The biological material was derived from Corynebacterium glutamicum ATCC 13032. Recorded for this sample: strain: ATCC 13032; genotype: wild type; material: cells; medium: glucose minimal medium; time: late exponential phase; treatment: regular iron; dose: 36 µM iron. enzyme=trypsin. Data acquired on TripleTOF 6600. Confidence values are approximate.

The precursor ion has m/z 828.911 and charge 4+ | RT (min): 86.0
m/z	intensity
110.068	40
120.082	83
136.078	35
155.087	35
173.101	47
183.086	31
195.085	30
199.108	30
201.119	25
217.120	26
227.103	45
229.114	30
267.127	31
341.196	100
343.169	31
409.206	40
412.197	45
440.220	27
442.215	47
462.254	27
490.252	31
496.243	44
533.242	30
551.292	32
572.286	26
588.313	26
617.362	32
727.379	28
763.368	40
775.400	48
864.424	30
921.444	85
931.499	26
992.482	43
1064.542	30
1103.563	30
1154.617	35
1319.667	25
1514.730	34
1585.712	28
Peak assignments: 120.082 F immonium, 136.078 Y immonium, 341.196 y3+, 763.368 y7+, 864.424 y8+, 921.444 y9+, 992.482 y10+
Plausible peptides: {"EAPEGQILHEGINEAGSVASFIAAGTSYATHGK": "tentative"}
Measured neutral mass: 3311.615 Da